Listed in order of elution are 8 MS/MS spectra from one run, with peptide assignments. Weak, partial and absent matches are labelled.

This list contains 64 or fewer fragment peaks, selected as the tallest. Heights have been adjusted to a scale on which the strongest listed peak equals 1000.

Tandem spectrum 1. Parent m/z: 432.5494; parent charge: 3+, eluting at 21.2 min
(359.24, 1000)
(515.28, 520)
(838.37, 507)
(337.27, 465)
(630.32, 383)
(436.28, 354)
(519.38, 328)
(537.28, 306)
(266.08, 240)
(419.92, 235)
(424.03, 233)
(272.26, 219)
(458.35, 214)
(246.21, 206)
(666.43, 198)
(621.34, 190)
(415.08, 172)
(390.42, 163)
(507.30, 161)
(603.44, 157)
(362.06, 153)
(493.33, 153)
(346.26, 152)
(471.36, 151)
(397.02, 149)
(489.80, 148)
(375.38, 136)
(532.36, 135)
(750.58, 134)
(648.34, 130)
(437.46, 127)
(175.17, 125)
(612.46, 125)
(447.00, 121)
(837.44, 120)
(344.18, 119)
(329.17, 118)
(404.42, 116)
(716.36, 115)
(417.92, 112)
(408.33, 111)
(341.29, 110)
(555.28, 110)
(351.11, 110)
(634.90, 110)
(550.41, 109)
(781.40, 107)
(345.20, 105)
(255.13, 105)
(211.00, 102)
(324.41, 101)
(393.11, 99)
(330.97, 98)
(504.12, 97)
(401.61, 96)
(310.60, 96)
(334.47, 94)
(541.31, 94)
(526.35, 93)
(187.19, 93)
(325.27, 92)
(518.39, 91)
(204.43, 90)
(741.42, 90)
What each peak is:
175.17: y1+
266.08: b2+
272.26: y2+
337.27: b3+
359.24: y3+
419.92: b8++
436.28: b4+
437.46: b4+ 13C
458.35: y4+
515.28: y5+
519.38: b5-H2O+
537.28: b5+
630.32: y6+
648.34: b6-H2O+
666.43: b6+
781.40: b7+
838.37: b8+
Proposed peptide: (+57.02)-AHAVTEDGVSPR (low) / AH(+57.02)AVTEDGVSPR (very low)
Measured neutral mass: 1294.626 Da

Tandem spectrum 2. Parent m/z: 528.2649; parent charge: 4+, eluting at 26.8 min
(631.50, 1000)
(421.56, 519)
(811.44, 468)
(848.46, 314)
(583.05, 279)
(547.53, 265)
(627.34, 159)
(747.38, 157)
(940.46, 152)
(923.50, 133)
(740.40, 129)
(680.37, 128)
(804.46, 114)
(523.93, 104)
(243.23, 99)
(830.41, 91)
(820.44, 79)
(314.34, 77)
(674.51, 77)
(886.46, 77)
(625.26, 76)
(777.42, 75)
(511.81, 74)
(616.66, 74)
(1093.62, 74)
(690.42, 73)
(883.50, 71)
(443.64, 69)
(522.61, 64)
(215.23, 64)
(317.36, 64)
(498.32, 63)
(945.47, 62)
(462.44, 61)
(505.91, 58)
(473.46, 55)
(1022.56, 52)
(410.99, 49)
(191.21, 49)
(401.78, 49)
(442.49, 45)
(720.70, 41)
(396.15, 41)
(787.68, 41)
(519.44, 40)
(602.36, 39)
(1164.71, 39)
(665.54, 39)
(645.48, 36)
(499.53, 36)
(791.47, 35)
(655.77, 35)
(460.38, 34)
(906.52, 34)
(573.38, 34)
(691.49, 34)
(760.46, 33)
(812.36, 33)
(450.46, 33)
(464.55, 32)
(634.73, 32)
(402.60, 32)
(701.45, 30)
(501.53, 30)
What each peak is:
191.21: a2+
317.36: y3+
421.56: y12+++
523.93: prec-H2O++++
547.53: y10++
583.05: y11++
627.34: y6-H2O+
631.50: y12++
645.48: y6+
680.37: y19+++
690.42: b6+
691.49: b6+ 13C
747.38: b7+
760.46: y7+
830.41: b8-H2O+ or b16-H2O++
848.46: b8+
923.50: y8+
945.47: b9+
1022.56: y9+
1093.62: y10+
1164.71: y11+
Proposed peptide: AFERADGTPAAVYDRGDLGK with an M+1 precursor (very high)
Formula: C91H141N27O31
Measured neutral mass: 2109.030 Da (M+1 peak)

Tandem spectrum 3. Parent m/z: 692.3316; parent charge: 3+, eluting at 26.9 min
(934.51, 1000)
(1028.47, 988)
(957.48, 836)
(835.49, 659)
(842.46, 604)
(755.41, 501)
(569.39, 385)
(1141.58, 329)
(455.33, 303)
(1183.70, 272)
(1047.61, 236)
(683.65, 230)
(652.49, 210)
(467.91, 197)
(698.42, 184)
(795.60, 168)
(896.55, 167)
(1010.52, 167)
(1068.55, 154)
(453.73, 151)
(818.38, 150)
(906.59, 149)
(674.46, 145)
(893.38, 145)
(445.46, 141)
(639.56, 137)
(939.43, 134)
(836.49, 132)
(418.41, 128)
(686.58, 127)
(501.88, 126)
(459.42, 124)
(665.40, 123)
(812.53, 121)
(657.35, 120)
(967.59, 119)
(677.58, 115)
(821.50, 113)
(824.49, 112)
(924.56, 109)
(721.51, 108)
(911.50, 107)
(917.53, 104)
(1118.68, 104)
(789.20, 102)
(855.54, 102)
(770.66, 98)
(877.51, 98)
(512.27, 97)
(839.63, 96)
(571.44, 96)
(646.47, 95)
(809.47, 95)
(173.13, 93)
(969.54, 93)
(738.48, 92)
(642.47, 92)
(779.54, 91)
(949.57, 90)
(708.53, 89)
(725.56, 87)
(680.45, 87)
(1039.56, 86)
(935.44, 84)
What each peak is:
418.41: b7++
467.91: b8++
512.27: y4+
569.39: y5+
571.44: y11++
680.45: b13-H2O++ or y6-H2O+
686.58: prec-H2O+++
698.42: y6+
721.51: b6+
755.41: y7+
835.49: b7+
836.49: b7+ 13C
842.46: y8+
906.59: a8+
917.53: b8-NH3+
934.51: b8+
935.44: b8+ 13C
957.48: y9+
1010.52: y10-H2O+
1028.47: y10+
1047.61: b9+
1118.68: b10+
1141.58: y11+
Proposed peptide: LIH(+57.02)ENGNVLADSGEGYSSR (low) / LIHE(+57.02)NGNVLADSGEGYSSR (very low)
Measured neutral mass: 2073.973 Da

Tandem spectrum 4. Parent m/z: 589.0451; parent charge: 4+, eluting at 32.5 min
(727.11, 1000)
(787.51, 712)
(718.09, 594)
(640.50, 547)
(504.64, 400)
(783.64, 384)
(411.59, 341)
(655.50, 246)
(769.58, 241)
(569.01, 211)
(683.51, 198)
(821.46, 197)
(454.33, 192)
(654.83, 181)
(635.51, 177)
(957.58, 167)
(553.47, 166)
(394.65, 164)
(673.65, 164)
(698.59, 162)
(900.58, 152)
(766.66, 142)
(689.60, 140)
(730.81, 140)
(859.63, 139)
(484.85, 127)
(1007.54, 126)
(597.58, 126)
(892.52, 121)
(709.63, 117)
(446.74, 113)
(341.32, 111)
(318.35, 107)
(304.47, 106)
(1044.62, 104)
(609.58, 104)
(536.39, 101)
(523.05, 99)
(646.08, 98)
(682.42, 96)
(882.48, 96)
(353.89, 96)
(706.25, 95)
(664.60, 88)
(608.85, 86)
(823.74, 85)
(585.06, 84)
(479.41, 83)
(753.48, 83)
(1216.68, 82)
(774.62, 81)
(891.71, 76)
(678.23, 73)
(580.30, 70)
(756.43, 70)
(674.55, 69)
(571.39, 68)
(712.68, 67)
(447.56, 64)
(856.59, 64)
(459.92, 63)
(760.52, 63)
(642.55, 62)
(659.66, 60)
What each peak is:
318.35: b5++
341.32: y3+
353.89: b6++
411.59: b7++
446.74: b8++
454.33: y4+
504.64: b9++
523.05: y10++ or b15+++
536.39: b4+
553.47: y5+
569.01: b10++
571.39: y11-H2O++
580.30: y11++
597.58: b11++
608.85: y12++
635.51: b5+
640.50: y6+
646.08: b12-H2O++
654.83: b12++
673.65: y13++
698.59: b13++
718.09: b14-H2O++
727.11: b14++
730.81: y14++
766.66: y15++
774.62: b15-H2O++
783.64: b15++
787.51: y7+
821.46: b7+
859.63: y17++
892.52: b8+
900.58: y8+
957.58: y9+
1007.54: b9+
1044.62: y10+
1216.68: y12+
Proposed peptide: HRELVADADEGDSGLFSVLGHK with an M+1 precursor (very high)
Formula: C101H158N30O35
Measured neutral mass: 2352.151 Da (M+1 peak)

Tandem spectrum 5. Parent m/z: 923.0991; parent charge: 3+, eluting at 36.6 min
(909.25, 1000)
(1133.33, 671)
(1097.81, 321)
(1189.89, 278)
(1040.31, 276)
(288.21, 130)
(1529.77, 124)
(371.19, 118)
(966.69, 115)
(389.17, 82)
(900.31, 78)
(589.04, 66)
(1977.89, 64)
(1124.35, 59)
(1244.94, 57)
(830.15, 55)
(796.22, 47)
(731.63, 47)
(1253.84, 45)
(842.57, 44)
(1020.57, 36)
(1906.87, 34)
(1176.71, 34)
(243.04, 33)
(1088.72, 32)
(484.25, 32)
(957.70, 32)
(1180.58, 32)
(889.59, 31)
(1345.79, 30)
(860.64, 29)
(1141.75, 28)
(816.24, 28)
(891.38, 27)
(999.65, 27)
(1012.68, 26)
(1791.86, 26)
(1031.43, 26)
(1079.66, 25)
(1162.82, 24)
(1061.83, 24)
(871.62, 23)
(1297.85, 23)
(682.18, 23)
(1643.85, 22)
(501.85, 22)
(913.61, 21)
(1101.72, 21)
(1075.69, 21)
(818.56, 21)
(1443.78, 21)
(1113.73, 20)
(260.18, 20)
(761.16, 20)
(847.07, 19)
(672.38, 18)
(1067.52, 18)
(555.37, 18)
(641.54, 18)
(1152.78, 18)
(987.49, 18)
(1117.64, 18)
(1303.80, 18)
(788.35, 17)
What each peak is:
243.04: b2-H2O+
288.21: y2+
371.19: b3-H2O+
389.17: b3+
484.25: b4-H2O+
682.18: y13++
731.63: y14++
818.56: y8+
860.64: y16++
909.25: y17++
966.69: y18++
1020.57: y10+
1040.31: y19++
1088.72: y20-H2O++
1097.81: y20++
1101.72: b20-H2O++
1133.33: y21++
1176.71: y11+
1180.58: y22-H2O++
1189.89: y22++
1253.84: y23++
1345.79: y13-NH3+
1443.78: y14-H2O+
Proposed peptide: EMQIADFDPEEVADRTTGLTGSDLR with an M+1 precursor (very high)
Formula: C115H184N32O45S
Measured neutral mass: 2766.275 Da (M+1 peak)

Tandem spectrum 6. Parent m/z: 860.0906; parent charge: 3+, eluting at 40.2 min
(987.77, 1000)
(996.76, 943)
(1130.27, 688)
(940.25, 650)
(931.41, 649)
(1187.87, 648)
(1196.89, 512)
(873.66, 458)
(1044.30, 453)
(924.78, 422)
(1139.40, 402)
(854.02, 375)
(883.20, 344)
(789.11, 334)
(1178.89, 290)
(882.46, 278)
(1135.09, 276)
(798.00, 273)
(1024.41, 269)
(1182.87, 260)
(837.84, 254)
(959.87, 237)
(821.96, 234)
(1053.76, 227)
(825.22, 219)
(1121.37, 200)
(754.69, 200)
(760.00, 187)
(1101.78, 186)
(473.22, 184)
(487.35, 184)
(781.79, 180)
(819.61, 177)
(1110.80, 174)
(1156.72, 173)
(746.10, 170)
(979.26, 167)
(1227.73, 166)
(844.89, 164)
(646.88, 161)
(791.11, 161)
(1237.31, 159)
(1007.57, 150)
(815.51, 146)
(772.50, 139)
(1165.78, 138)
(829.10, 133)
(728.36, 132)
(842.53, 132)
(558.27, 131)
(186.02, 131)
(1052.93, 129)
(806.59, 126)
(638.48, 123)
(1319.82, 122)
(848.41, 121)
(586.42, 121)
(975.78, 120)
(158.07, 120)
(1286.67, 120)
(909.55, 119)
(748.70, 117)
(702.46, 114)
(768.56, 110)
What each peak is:
158.07: a2+ or y1-NH3+
186.02: b2+
473.22: b5+
487.35: y4+
558.27: a6+
646.88: y10++
760.00: y20+++
789.11: b15++
821.96: y22+++
854.02: prec-H2O+++
873.66: y15-H2O++
882.46: y15++
940.25: y16++
996.76: y17++
1052.93: y18++
1110.80: y19++
1139.40: y20++
1196.89: y21++
Proposed peptide: NADGDIIDALATDYERLEDGRVR with an M+1 precursor (very high)
Formula: C107H173N33O41
Measured neutral mass: 2577.250 Da (M+1 peak)

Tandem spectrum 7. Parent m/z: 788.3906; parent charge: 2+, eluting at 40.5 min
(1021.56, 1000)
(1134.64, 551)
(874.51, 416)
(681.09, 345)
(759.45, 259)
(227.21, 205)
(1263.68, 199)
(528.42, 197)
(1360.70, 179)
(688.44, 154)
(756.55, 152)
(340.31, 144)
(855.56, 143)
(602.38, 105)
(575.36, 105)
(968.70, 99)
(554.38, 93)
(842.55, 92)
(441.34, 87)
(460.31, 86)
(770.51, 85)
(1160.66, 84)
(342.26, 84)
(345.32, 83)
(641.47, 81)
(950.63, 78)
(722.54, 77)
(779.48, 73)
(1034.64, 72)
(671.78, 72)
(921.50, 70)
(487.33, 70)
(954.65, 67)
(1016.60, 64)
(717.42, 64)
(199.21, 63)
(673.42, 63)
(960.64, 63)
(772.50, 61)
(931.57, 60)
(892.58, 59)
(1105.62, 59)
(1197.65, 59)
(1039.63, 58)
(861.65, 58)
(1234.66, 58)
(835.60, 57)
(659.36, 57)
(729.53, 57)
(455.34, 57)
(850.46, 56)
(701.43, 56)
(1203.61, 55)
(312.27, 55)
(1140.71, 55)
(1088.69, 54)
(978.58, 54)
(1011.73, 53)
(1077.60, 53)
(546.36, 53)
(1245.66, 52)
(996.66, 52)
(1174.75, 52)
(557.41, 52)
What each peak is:
312.27: b3+
345.32: y3+
441.34: b4+
460.31: y4+
554.38: b5+
557.41: y5-H2O+
575.36: y5+
673.42: a6+
681.09: y12++
688.44: y6+
701.43: b6+
759.45: y7+
874.51: y8+
1021.56: y9+
1134.64: y10+
1245.66: y11-H2O+
1263.68: y11+
1360.70: y12+
Proposed peptide: VDPEIFDALDDLGR with an M+1 precursor (very high)
Formula: C69H107N17O25
Measured neutral mass: 1574.767 Da (M+1 peak)

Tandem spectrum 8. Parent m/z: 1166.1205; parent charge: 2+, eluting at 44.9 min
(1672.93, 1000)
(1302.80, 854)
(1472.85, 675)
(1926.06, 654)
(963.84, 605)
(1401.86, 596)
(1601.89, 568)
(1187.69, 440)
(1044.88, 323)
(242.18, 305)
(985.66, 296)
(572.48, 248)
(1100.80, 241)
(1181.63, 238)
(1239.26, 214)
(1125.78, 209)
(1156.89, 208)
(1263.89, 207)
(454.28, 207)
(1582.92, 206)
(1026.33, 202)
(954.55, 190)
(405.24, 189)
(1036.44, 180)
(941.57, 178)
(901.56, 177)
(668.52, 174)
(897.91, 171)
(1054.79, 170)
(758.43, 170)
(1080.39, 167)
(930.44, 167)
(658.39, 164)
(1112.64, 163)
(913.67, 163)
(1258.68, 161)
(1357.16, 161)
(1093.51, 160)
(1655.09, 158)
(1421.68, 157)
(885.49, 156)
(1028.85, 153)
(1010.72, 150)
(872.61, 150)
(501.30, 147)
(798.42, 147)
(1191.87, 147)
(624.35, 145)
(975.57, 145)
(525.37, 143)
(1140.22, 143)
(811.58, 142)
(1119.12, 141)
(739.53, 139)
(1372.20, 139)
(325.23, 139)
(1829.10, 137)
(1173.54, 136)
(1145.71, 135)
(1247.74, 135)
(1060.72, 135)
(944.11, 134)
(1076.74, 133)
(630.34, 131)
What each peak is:
242.18: b2+
405.24: b3+
501.30: y4+
572.48: y5+
630.34: a6+
658.39: b6+
758.43: y7+
872.61: y8+
901.56: a9+
954.55: y19-H2O++
963.84: y19++
985.66: y9+
1010.72: b10-H2O+
1044.88: y20++
1100.80: y10+
1156.89: prec-H2O++
1187.69: y11+
1302.80: y12+
1401.86: y13+
1472.85: y14+
1601.89: y15+
1672.93: y16+
1829.10: y18+
1926.06: y19+
Proposed peptide: IQYPGVAEAVDSDLNSVAQLLK with an M+1 precursor (very high)
Formula: C103H168N26O35
Measured neutral mass: 2330.226 Da (M+1 peak)

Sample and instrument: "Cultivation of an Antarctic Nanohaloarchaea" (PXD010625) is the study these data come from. The sample: run type: fraction series; organism: Candidatus Nanohaloarchaeum antarcticus with Halorubrum lacusprofundi (enrichment co-culture); material: cells (whole cell protein extract); extract: SDS-PAGE gel slice, in-gel trypsin digest; fraction: gel slice 52-95 kDa. Peptides were produced with trypsin as the protease. Mass spectrometer: Orbitrap Fusion Lumos. MS2 resolution: low (0.5 m/z tolerance).